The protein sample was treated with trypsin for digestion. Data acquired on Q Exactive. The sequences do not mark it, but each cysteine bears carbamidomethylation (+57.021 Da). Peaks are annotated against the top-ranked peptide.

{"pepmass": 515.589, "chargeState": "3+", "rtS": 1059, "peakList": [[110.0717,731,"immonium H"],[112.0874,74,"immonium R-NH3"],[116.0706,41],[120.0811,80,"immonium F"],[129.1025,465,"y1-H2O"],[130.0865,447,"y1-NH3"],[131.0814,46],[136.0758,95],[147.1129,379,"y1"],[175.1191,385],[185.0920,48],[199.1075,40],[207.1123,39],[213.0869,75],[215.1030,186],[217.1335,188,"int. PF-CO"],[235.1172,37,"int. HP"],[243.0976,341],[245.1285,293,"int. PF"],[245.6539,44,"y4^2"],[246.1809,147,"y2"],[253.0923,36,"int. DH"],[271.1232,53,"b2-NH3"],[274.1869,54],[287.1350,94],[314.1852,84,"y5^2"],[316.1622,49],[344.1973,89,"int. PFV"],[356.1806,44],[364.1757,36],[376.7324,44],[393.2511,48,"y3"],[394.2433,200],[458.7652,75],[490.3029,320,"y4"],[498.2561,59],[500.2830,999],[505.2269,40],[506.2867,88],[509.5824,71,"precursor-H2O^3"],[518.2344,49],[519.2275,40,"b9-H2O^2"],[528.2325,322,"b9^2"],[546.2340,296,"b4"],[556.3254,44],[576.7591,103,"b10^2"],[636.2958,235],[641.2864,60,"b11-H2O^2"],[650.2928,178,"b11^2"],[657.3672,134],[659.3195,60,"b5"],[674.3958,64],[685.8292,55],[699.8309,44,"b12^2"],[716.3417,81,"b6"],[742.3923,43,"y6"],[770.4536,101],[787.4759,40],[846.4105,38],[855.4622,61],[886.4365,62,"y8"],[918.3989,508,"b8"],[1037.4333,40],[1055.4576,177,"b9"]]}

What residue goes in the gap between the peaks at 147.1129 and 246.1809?
The peaks are 99.0680 apart, matching valine (V) with residue mass 99.0684.

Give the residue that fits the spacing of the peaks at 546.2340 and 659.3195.
A difference of 113.0855 is observed; it matches leucine or isoleucine (L/I), residue mass 113.0841.

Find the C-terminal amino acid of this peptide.
K (lysine).

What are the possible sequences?
#1 MREELGSDHPFVK - 99%

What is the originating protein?
Dipeptidyl-peptidase (MXAN_3774, Q1D5W7), residues 459 to 471.